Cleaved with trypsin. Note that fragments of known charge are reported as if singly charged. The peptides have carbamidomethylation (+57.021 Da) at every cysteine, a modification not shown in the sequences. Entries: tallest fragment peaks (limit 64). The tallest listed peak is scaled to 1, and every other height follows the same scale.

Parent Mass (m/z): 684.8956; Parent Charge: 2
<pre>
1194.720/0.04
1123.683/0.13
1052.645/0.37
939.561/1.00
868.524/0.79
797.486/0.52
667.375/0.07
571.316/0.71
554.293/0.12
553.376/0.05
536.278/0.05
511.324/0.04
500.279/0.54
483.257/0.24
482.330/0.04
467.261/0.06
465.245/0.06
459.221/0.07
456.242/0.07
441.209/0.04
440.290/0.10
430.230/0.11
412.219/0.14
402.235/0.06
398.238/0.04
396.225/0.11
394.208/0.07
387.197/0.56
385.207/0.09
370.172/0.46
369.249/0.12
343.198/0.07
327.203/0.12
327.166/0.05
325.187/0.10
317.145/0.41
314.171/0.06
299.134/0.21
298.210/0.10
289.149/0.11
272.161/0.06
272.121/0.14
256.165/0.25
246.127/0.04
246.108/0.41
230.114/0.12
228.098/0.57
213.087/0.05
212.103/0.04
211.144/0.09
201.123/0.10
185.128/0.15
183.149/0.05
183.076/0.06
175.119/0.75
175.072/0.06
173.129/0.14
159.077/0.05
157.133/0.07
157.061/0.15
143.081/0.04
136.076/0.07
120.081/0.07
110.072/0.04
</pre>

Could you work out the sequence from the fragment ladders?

The precursor ion at m/z 684.8956 carries charge 2+, so its neutral mass is 1367.777 Da.

y series | from C-terminus | start H2O + H+ (19.018):
y1 175.119: +156.101 = R
y3 387.197: +212.078 = perhaps D + P (order unknown)
y4 500.279: +113.082 = L/I
y5 571.316: +71.037 = A
y7 797.486: +226.170 = tentatively L/I + L/I
y8 868.524: +71.038 = A
y9 939.561: +71.037 = A
y10 1052.645: +113.084 = L/I
y11 1123.683: +71.038 = A
y12 1194.720: +71.037 = A
Delta mass, final y ion to intact peptide (MH+): 174.06 = tentatively S + S

For the b series, read from the N-terminus and start from a proton (1.007):
b2 175.072: +174.065 = tentatively S + S
b3 246.108: +71.036 = A
b4 317.145: +71.037 = A
b5 430.230: +113.085 = L/I

Putting the steps together: [174.065]AALAA[226.170]AL[212.078]R. This is not a full sequence. L is written for L/I.

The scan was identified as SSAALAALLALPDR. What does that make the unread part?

Gap 174.065 -> SS (174.064)
Gap 226.170 -> LL (226.168)
Gap 212.078 -> PD (212.080)
The whole peptide comes to 1367.777 Da, against 1367.777 measured.

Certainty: confident, 99%
Matched peaks: 175.119 [y1], 387.197 [y3], 500.279 [y4], 571.316 [y5], 797.486 [y7], 868.524 [y8], 939.561 [y9], 1052.645 [y10], 1123.683 [y11], 1194.720 [y12], 175.072 [b2], 246.108 [b3], 317.145 [b4], 430.230 [b5], 370.172 [y3-NH3], 157.061 [b2-H2O], 228.098 [b3-H2O], 299.134 [b4-H2O], 412.219 [b5-H2O], 483.257 [b6-H2O], 554.293 [b7-H2O], 667.375 [b8-H2O], 289.149 [a4], 402.235 [a5], 143.081 [int(AA)], 157.133 [int(AL-CO)], 159.077 [int(SA)], 183.149 [int(LP-CO)], 185.128 [int(AL)], 211.144 [int(LP)], 212.103 [int(SAA-H2O)], 213.087 [int(PD)], 230.114 [int(SAA)], 256.165 [int(AAL)], 298.210 [int(ALL)], 327.203 [int(AALA)], 343.198 [int(SAAL)], 369.249 [int(LAAL)]